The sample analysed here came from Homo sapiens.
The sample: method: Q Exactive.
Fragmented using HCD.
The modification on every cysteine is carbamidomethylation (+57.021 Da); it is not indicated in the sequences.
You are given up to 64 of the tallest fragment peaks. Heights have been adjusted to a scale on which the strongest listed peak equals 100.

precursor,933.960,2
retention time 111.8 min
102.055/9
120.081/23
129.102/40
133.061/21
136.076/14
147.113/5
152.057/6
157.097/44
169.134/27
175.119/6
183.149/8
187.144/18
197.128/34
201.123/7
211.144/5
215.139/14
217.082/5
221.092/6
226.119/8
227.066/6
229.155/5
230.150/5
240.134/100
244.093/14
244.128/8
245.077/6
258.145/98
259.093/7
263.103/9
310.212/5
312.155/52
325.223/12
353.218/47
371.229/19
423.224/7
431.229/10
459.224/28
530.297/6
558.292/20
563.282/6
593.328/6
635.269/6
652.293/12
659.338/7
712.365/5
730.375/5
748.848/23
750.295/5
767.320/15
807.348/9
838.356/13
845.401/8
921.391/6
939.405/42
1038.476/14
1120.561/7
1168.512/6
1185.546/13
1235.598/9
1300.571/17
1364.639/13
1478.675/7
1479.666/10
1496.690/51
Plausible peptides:
  [Carbamyl]-ITLPVDFVTADKFDEN, high
Calculated mass: 1865.9047 Da
Source protein: Phosphoglycerate kinase 1 (PGK1, P00558)
Residues: 280-295
Organism: Homo sapiens
Neutral mass: 1865.905 Da
Fragment assignments:
240.134  b2-18
258.145  b2
312.155  int PVD
1496.690  y13
353.218  b3-18
157.097  b1
939.405  y8
129.102  a1
197.128  int PV
459.224  int PVDF
169.134  int PV-28
748.848  y13^2
120.081  immonium F
133.061  y1
558.292  int PVDFV
371.229  b3
187.144  int TL-28
1300.571  y11
767.320  y6
215.139  int TL
1038.476  y9
244.093  y2-18
838.356  y7
1185.546  y10
652.293  y5
1479.666  y13-17
102.055  immonium E
263.103  int DF
183.149  int LP-28
244.128  int DK
659.338  int PVDFVT
1478.675  y13-18
201.123  int VT
1168.512  y10-17
245.077  y2-17
635.269  y5-17
921.391  y8-18
211.144  int LP
310.212  int LPV
230.150  a2
750.295  y6-17